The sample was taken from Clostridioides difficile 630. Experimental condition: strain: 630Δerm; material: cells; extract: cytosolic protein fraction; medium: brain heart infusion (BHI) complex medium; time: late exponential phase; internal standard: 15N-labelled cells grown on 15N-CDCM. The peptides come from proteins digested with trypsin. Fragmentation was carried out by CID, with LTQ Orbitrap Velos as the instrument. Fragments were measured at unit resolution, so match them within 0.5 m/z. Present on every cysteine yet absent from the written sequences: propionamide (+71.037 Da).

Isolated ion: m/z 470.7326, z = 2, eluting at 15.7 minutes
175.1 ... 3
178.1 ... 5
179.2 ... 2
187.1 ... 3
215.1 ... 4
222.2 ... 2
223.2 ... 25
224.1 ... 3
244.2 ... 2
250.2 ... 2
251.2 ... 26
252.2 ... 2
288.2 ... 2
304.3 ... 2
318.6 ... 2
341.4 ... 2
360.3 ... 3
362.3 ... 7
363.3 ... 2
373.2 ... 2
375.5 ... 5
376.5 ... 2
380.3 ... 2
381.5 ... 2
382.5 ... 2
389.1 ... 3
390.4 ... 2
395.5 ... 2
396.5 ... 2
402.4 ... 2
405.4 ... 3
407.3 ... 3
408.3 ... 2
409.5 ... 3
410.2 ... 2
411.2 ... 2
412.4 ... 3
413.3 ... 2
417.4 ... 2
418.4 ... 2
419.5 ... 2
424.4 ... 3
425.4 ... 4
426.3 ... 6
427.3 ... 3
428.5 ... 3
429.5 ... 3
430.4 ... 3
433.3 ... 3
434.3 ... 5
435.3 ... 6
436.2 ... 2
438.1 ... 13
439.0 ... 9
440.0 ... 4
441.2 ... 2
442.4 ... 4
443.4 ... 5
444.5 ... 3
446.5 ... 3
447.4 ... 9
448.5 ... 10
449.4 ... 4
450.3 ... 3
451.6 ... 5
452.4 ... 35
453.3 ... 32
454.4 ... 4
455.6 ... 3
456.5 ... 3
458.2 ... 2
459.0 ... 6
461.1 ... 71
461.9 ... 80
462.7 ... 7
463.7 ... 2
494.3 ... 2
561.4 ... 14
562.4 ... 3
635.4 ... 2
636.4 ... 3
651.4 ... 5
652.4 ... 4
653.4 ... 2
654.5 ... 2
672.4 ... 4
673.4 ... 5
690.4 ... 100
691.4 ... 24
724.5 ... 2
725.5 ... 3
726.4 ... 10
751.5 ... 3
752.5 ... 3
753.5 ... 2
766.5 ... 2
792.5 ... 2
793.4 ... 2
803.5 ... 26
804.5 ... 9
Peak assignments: 175.1 y1, 360.3 y3, 447.4 y4, 561.4 y5, 690.4 y6, 803.5 y7, 251.2 b2, 380.3 b3, 672.4 y6-H2O, 673.4 y6-NH3, 362.3 b3-H2O, 223.2 a2, 461.9 p-H2O++, 363.3 b3-H2O 13C, 562.4 y5 13C, 691.4 y6 13C, 804.5 y7 13C
Peptide call: HIENSANR
Estimated confidence: very strong
Modified residues: none
Calculated monoisotopic mass: 939.4522 Da
Explained intensity: 46%
Protein: Oxidative stress glutamate synthase (CD630_08280, Q18A21)
Position in protein: 425-432
Species: Clostridioides difficile
Measured neutral mass: 939.451 Da
Peptide ends: one end was not made by the enzyme
Residues whose order the peaks leave open: A6-N7